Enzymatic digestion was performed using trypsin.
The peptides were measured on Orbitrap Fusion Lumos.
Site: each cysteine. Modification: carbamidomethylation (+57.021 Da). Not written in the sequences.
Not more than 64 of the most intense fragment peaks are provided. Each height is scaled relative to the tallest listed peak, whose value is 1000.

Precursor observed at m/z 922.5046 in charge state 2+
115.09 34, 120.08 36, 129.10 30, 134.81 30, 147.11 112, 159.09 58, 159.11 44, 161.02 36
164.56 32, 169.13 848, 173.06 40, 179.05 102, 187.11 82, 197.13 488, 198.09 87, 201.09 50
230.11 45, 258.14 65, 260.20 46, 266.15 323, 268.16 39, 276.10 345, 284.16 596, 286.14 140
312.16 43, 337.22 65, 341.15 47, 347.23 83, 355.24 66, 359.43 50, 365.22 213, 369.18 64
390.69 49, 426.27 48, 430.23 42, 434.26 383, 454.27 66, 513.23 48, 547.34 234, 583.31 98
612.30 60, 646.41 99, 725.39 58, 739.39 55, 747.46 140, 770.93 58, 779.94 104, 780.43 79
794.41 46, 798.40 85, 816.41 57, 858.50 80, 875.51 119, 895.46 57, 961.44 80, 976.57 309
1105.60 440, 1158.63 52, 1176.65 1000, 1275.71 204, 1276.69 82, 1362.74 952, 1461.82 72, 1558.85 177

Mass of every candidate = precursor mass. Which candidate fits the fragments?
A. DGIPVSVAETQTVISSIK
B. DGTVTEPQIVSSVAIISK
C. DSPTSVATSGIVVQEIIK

A, peptide DGIPVSVAETQTVISSIK. Matched b and y ions per candidate: 19 for A, 3 for B and 2 for C.

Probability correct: 0.99
What each peak is: 129.10: y1-H2O, 147.11: y1, 159.11: int(VS-CO), 169.13: int(PV-CO), 173.06: b2, 187.11: int(VS), 197.13: int(PV), 201.09: int(AE), 230.11: int(TQ), 258.14: a3, 260.20: y2, 266.15: int(PVS-H2O), 284.16: int(PVS), 286.14: b3, 347.23: y3, 430.23: int(TQTV), 434.26: y4, 454.27: int(PVSVA), 547.34: y5, 583.31: int(PVSVAE), 646.41: y6, 739.39: b8, 747.46: y7, 770.93: y15-H2O^2+, 779.94: y15^2+, 858.50: y8-NH3, 875.51: y8, 976.57: y9, 1105.60: y10, 1158.63: y11-H2O, 1176.65: y11, 1275.71: y12, 1362.74: y13, 1461.82: y14, 1558.85: y15